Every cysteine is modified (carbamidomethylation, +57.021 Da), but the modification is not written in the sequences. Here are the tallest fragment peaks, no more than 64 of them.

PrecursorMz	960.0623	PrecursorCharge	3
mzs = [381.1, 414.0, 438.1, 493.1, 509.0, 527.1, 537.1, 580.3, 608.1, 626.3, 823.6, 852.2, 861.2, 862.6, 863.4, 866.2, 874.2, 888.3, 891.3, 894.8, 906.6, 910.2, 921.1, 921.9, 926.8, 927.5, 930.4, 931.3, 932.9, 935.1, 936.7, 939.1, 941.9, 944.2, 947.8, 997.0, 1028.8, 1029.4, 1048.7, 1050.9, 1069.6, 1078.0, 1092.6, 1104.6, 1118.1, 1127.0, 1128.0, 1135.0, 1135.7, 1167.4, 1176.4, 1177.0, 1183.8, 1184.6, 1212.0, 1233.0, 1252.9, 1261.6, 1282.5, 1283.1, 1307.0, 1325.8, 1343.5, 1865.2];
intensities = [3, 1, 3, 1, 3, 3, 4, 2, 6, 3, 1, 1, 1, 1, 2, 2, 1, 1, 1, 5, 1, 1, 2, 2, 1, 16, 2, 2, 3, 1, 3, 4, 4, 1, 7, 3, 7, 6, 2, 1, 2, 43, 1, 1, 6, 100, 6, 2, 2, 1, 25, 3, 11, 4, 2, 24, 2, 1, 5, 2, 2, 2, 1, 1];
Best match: VGASVLVPYGAES(ph)SEES(ph)DEES(ph)KGLAK - 20%; VGASVLVPYGAES(ph)S(ph)EES(ph)DEESKGLAK - 20%; VGASVLVPYGAESS(ph)EES(ph)DEES(ph)KGLAK - 20%; VGASVLVPYGAES(ph)S(ph)EESDEES(ph)KGLAK - 20%
The doubt is over which residue is modified.
Protein: Ubiquitin carboxyl-terminal hydrolase 42 (Usp42, B2RQC2); Organism: Mus musculus
Matched peaks, assuming the first: y19^2 at 1127.0, y19-H3PO4^2 or y18^2 at 1078.0, y20^2 at 1176.4, y21^2 at 1233.0, p-H3PO4^3 at 927.5, y21-H3PO4^2 at 1183.8, y17-H3PO4^2 at 947.8, y18-H3PO4^2 at 1029.4, b7 at 626.3, y15^2 at 932.9, b6 at 527.1, y17^2 at 997.0

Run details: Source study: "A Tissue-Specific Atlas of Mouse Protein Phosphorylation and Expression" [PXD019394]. Sample: Mus musculus. Conditions of this sample: run type: fraction series; material: testis; extract: phosphopeptides, SCX-IMAC enrichment; fraction: 2. The sample was digested using trypsin. Mass spectrometer: LTQ Orbitrap. Fragmentation method: CID. Expect fragment mass errors of up to 0.5 m/z.